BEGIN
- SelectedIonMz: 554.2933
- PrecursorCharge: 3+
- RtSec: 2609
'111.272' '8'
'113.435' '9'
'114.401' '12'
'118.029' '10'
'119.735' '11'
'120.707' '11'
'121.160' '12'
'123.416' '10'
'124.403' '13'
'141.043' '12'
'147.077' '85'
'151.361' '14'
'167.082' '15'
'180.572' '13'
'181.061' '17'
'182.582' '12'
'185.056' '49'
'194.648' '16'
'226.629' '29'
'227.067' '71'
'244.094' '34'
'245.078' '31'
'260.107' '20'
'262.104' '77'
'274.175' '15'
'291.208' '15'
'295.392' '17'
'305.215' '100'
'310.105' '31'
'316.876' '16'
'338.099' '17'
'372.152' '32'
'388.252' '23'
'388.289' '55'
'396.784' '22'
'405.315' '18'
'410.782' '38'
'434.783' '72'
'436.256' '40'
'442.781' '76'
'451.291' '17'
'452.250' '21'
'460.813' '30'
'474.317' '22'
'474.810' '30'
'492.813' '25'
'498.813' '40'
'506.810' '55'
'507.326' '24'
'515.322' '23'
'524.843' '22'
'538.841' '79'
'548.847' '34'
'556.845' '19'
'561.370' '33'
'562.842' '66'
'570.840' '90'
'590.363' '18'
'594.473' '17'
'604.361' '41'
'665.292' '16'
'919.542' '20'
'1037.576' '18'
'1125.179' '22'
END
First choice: (+304.21)-M(+15.99)K(+304.21)QQMQDQ
Probability: 0.70
Alternatives: (+304.21)-MK(+304.21)QQM(+15.99)QDQ, 0.30
Protein: Septin-5 (Septin5, Q9Z2Q6)
Organism: Mus musculus
Annotated peaks (top candidate): {"tag ion": 305.215, "b4++": 570.840, "y1": 147.077, "y2": 262.104, "b2++": 442.781, "b3++": 506.810, "y2-H2O": 244.094, "y3-H2O": 372.152, "y2-NH3": 245.078, "b1": 452.250}

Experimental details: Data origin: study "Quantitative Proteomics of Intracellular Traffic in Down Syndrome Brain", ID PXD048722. Origin (species): Mus musculus. The sample: strain: Ts65Dn x B6C3F1 offspring; material: cerebral cortex synaptic fraction; extract: Triton-insoluble synaptic fraction. Protease used: trypsin. Mass spectrometer used: Orbitrap Fusion.